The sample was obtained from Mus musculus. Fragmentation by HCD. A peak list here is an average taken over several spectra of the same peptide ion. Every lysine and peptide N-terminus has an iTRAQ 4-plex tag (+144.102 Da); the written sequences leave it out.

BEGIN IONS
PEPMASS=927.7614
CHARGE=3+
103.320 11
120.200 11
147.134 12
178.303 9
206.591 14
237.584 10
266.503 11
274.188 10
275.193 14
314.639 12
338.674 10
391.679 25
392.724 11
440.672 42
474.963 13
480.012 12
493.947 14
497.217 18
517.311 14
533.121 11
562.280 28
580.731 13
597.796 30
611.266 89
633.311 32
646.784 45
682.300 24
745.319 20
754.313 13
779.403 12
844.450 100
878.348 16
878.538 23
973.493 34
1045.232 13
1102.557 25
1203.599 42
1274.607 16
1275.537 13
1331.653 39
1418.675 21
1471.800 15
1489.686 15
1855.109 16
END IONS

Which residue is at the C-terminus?
R (arginine).

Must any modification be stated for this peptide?
Yes, namely phosphorylation on S1.

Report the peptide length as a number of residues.
Peptide length = 25 residues.

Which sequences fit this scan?
- S[Phospho]NSTEHLLDAASGATEEPTEATLGR 0.90

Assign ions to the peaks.
517.311 y5, 844.450 y8, 973.493 y9, 1102.557 y10, 1203.599 y11, 1274.607 y12, 1331.653 y13, 1418.675 y14, 1489.686 y15, 440.672 b6^2, 497.217 b7^2, 611.266 b9^2, 646.784 b10^2, 682.300 b11^2, 754.313 b13^2, 1275.537 b23^2, 391.679 b6-H3PO4^2, 562.280 b9-H3PO4^2, 597.796 b10-H3PO4^2, 633.311 b11-H3PO4^2, 745.319 b13-H2O^2

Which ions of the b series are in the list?
b6, b7, b9, b10, b11, b13 and b23.